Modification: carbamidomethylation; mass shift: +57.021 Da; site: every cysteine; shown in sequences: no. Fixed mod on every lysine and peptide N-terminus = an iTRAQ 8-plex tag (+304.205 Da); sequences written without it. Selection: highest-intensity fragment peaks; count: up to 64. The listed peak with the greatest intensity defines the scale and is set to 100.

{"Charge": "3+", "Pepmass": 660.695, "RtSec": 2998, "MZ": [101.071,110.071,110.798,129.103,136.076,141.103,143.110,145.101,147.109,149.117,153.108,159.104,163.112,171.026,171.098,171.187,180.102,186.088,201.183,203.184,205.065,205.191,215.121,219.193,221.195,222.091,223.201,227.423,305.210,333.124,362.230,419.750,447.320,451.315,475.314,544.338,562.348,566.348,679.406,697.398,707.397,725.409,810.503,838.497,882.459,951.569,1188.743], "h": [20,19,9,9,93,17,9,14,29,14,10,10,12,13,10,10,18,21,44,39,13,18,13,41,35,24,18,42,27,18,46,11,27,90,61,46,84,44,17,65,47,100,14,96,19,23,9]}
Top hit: GISYLLM[Oxidation]GQMDK
Certainty: 95%
PTMs: oxidation on M7 | Share of listed intensity explained: 57% | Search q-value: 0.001 | Source protein: Procollagen C-endopeptidase enhancer (PCOLCE, A0A8C2Y0C4) | Protein positions: 430-441 | Measured neutral mass: 1979.063 Da
Annotated peaks:
725.409 → b4
838.497 → b5
136.076 → imm(Y)
451.315 → y1
562.348 → b3
475.314 → b2
707.397 → b4-H2O
544.338 → b3-H2O
362.230 → b1
566.348 → y2
305.210 → cleaved tag
447.320 → a2
951.569 → b6
101.071 → imm(Q)
882.459 → y5
205.065 → internal M[Oxidation]G

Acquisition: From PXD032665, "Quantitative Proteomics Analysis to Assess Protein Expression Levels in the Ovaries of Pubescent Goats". Species of origin: Capra hircus. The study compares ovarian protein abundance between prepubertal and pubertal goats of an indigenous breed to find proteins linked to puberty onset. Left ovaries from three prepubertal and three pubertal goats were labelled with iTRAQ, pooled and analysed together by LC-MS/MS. Sample details: strain: Anhui white goat; material: ovary; itraq mix: prepubertal and pubertal ovaries. Proteolysis: trypsin. These spectra were measured on Q Exactive HF.